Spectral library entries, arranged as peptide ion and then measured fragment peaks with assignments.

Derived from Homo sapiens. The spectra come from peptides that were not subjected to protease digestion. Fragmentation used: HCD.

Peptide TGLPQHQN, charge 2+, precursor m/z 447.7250
1. m/z 120.081 | rel_int 5
2. m/z 127.039 | rel_int 32
3. m/z 129.018 | rel_int 27
4. m/z 129.102 | rel_int 5
5. m/z 136.076 | rel_int 5
6. m/z 145.050 | rel_int 9
7. m/z 149.023 | rel_int 17
8. m/z 159.077 | rel_int 25 | label b2
9. m/z 159.113 | rel_int 9
10. m/z 187.108 | rel_int 5
11. m/z 213.040 | rel_int 7
12. m/z 227.056 | rel_int 5
13. m/z 227.139 | rel_int 9
14. m/z 232.108 | rel_int 12
15. m/z 237.087 | rel_int 6
16. m/z 238.072 | rel_int 7
17. m/z 244.166 | rel_int 5 | label a3
18. m/z 245.066 | rel_int 5
19. m/z 255.050 | rel_int 23
20. m/z 256.074 | rel_int 19
21. m/z 261.119 | rel_int 5 | label y2
22. m/z 272.161 | rel_int 23 | label b3
23. m/z 273.061 | rel_int 42
24. m/z 273.138 | rel_int 6
25. m/z 274.069 | rel_int 23
26. m/z 283.045 | rel_int 5
27. m/z 291.071 | rel_int 6
28. m/z 301.055 | rel_int 15
29. m/z 303.635 | rel_int 6 | label y5-NH3++
30. m/z 312.149 | rel_int 46 | label y5++
31. m/z 319.066 | rel_int 10
32. m/z 328.155 | rel_int 30
33. m/z 341.018 | rel_int 6
34. m/z 343.016 | rel_int 10
35. m/z 352.132 | rel_int 6
36. m/z 355.147 | rel_int 9
37. m/z 356.142 | rel_int 8
38. m/z 359.030 | rel_int 5
39. m/z 360.032 | rel_int 5
40. m/z 361.027 | rel_int 17
41. m/z 363.178 | rel_int 7 | label int PQH
42. m/z 368.691 | rel_int 15 | label y6++
43. m/z 369.046 | rel_int 5
44. m/z 383.061 | rel_int 12
45. m/z 387.057 | rel_int 5
46. m/z 398.179 | rel_int 16 | label y3
47. m/z 401.072 | rel_int 15
48. m/z 402.152 | rel_int 28
49. m/z 403.172 | rel_int 8
50. m/z 411.056 | rel_int 12
51. m/z 419.084 | rel_int 9
52. m/z 429.068 | rel_int 35
53. m/z 429.168 | rel_int 15
54. m/z 430.091 | rel_int 56
55. m/z 431.087 | rel_int 16
56. m/z 438.174 | rel_int 23
57. m/z 438.662 | rel_int 26
58. m/z 439.183 | rel_int 24
59. m/z 441.571 | rel_int 5
60. m/z 491.236 | rel_int 8 | label int PQHQ
61. m/z 606.264 | rel_int 10 | label y5-NH3
62. m/z 623.291 | rel_int 100 | label y5
63. m/z 707.379 | rel_int 9
64. m/z 793.400 | rel_int 5 | label y7
Estimated confidence: confident, 99%